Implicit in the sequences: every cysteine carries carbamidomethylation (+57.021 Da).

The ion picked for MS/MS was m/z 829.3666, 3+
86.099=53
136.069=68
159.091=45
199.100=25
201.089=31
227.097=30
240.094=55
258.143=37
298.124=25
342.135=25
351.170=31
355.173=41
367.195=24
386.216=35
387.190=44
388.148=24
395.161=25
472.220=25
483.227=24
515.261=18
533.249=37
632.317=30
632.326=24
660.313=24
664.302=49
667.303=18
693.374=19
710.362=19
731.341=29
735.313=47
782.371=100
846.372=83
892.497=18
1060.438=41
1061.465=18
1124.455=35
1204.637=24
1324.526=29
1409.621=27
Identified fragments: 86.099 [L/I immonium], 159.091 [W immonium], 258.143 [y2-18], 387.190 [y3-17], 483.227 [b4-64], 533.249 [y4], 660.313 [b5], 664.302 [y5], 731.341 [b6], 735.313 [y6], 782.371 [b7-64], 846.372 [b7], 1124.455 [b9], 1324.526 [b11]
ID: REM[Oxidation]NIADYDAELWQAMEQEK - fairly high
Modifications: oxidation on M3; Elemental formula: C105H160N28O38S2; Calculated monoisotopic mass: 2485.0890 Da; Mass error: -4.4 ppm; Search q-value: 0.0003; Protein match: Serine hydroxymethyltransferase (glyA, Q8XA55); Location: 4-23; Taxon: Escherichia coli

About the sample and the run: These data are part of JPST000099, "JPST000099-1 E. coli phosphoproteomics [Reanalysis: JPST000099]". organism=Escherichia coli. The sample: extract: phosphopeptide enrichment. Proteolysis: trypsin. Acquisition instrument: TripleTOF 5600.